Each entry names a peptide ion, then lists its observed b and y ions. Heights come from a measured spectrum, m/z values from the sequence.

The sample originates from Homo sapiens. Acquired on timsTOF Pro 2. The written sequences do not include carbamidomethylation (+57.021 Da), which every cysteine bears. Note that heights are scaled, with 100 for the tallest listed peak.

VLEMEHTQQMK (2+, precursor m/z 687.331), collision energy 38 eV
406.212: 82 "y3"
534.270: 100 "y4"
635.318: 52 "y5"
739.344: 44 "b6"
772.377: 69 "y6"
840.392: 53 "b7"
901.420: 74 "y7"
968.451: 27 "b8"
1032.460: 60 "y8"
1096.509: 24 "b9"
1161.503: 64 "y9"
1227.550: 40 "b10"
1274.587: 20 "y10"

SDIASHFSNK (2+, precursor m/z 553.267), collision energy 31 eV
316.150: 48 "b3"
387.187: 9 "b4"
495.256: 51 "y4"
611.278: 47 "b6"
632.315: 28 "y5"
719.347: 91 "y6"
758.347: 40 "b7"
790.384: 100 "y7"
845.379: 73 "b8"
903.468: 25 "y8"
959.422: 32 "b9"
1018.495: 20 "y9"

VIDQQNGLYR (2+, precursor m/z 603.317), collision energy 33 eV
328.187: 28 "b3"
338.182: 25 "y2"
451.266: 19 "y3"
508.288: 41 "y4"
584.304: 12 "b5"
622.331: 100 "y5"
750.389: 37 "y6"
878.448: 34 "y7"
993.475: 76 "y8"
1106.559: 15 "y9"

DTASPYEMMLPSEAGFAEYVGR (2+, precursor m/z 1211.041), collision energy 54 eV
375.151: 100 "b4"
472.204: 51 "b5"
494.272: 29 "y4"
623.315: 49 "y5"
694.352: 47 "y6"
764.310: 67 "b7"
841.420: 48 "y7"
895.350: 33 "b8"
898.442: 55 "y8"
969.479: 58 "y9"
1026.391: 68 "b9"
1139.475: 37 "b10"
1185.553: 32 "y11"
1282.606: 28 "y12"
1395.690: 37 "y13"